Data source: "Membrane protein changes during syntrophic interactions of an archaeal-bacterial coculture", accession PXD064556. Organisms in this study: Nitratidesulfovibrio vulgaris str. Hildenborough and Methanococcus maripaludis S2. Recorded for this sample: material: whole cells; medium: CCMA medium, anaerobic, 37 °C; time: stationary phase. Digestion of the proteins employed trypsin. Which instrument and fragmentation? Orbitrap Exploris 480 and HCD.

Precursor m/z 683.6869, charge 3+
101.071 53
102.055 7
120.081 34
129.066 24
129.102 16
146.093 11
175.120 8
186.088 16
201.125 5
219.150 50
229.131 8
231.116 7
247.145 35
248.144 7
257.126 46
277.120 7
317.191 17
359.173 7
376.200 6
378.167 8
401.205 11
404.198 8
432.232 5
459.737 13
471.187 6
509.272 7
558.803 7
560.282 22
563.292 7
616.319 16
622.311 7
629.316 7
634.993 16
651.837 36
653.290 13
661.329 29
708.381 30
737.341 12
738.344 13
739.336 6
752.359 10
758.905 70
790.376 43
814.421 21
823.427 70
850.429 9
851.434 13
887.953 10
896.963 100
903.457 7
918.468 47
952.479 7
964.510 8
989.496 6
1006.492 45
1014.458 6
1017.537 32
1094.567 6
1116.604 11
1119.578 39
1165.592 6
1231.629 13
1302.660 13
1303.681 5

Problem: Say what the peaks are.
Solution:
101.071 → a2
102.055 → immonium E
120.081 → immonium F
129.066 → b2
175.120 → y1
186.088 → internal-GQ
229.131 → a3
257.126 → b3
277.120 → internal-FE
317.191 → y3
376.200 → a4
378.167 → internal-FET
401.205 → internal-TLAD
404.198 → b4
459.737 → y9 2+
509.272 → y10 2+
558.803 → y11 2+
560.282 → y6
616.319 → y12 2+
651.837 → y13 2+
661.329 → y7
708.381 → y14 2+
758.905 → y15 2+
790.376 → y8
814.421 → y16-H2O 2+
823.427 → y16 2+
887.953 → y17-H2O 2+
896.963 → y17 2+
918.468 → y9
952.479 → y18-NH3 2+
989.496 → y19 2+
1017.537 → y10
1116.604 → y11
1231.629 → y12
1302.660 → y13

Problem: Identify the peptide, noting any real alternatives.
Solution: AGQFETLADVVKETGADAAR - 99%
Probably co-isolated: TVHPPLEEMDFVEDYAR/3 at m/z 683.32, with b2 201.125, y5 653.290, y6 752.359, b8 903.457, y8 1014.458